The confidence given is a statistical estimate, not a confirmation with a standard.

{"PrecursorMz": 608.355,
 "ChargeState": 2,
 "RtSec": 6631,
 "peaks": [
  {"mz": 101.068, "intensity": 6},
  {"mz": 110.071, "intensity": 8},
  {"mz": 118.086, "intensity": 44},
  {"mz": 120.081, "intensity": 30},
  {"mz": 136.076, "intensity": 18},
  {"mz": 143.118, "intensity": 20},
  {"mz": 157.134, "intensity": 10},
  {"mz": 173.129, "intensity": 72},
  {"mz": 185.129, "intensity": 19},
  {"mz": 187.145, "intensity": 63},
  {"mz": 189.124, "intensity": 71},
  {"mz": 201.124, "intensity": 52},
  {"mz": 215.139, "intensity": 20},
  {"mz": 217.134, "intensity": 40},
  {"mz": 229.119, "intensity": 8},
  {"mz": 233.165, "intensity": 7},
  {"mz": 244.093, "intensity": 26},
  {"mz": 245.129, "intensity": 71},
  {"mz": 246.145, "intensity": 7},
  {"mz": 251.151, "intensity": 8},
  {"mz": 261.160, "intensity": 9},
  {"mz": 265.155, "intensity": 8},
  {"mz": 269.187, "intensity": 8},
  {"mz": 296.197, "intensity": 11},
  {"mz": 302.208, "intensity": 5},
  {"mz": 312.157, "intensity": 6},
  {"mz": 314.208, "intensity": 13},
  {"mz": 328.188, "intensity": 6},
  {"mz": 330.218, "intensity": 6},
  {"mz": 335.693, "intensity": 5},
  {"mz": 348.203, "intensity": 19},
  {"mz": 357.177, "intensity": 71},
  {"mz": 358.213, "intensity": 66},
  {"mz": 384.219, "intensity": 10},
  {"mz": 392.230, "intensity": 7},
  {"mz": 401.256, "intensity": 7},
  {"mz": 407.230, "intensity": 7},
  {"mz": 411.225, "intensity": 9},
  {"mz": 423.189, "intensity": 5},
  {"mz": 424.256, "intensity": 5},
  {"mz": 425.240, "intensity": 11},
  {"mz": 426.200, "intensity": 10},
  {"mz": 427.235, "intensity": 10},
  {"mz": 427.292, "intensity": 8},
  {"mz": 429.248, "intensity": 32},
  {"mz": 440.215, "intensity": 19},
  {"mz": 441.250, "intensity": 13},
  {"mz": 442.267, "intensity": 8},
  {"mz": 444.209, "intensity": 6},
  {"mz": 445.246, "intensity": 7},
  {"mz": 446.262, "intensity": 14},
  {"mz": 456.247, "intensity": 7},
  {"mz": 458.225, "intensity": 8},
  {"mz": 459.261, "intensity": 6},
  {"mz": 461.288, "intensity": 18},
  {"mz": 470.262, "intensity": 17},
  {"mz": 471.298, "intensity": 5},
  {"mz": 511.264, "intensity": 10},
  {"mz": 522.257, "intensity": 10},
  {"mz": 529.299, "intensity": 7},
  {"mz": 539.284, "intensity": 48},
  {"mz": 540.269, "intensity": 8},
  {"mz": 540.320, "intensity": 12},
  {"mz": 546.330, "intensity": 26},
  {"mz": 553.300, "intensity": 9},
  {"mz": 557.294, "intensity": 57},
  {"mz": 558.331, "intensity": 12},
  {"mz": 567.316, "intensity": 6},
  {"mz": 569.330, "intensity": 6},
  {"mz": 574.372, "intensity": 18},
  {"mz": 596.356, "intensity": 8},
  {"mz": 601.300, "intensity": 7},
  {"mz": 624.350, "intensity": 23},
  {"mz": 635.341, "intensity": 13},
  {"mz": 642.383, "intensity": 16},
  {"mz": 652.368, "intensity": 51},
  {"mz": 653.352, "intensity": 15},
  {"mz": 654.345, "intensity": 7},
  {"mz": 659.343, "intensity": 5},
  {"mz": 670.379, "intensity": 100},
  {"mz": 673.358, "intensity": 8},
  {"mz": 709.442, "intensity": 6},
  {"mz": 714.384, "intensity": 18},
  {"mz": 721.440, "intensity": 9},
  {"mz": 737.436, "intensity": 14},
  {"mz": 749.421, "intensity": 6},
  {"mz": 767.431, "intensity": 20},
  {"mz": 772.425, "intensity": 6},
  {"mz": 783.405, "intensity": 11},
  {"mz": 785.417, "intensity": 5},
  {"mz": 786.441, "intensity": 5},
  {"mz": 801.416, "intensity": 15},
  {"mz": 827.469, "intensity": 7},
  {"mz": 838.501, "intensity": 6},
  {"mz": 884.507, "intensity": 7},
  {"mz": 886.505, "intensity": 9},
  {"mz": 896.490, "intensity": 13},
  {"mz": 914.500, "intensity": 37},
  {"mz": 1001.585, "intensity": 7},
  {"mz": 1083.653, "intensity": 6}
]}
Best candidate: TVIDQIPFLAV (0.99)
Formula: C58H94N12O16; Theoretical neutral mass: 1214.6911 Da; Protein: Protein phosphatase 1D (PPM1D, O15297); Species: Homo sapiens; Observed mass: 1214.695 Da
What each peak is: b6 = 670.379, a2 = 173.129, y2 = 189.124, IDQ internal = 357.177, IPF internal = 358.213, b5 = 557.294, b2 = 201.124, b6-H2O = 652.368, b5-H2O = 539.284, y1 = 118.086, b8 = 914.500, PFLA internal = 429.248, immonium F = 120.081, y5 = 546.330, b7 = 767.431, IDQI internal = 470.262, a6 = 642.383, b6-NH3 = 653.352, b8-H2O = 896.490, b3 = 314.208, b3-H2O = 296.197, b4-H2O = 411.225, a8 = 886.505, b5-NH3 = 540.269, a5 = 529.299, VIDQ internal = 456.247, b7-H2O = 749.421, VID internal = 328.188, y3 = 302.208, IPFL internal = 471.298

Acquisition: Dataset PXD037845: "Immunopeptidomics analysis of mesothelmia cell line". Derived from Homo sapiens. Prep note: protease digestion skipped. Instrument = Orbitrap Fusion.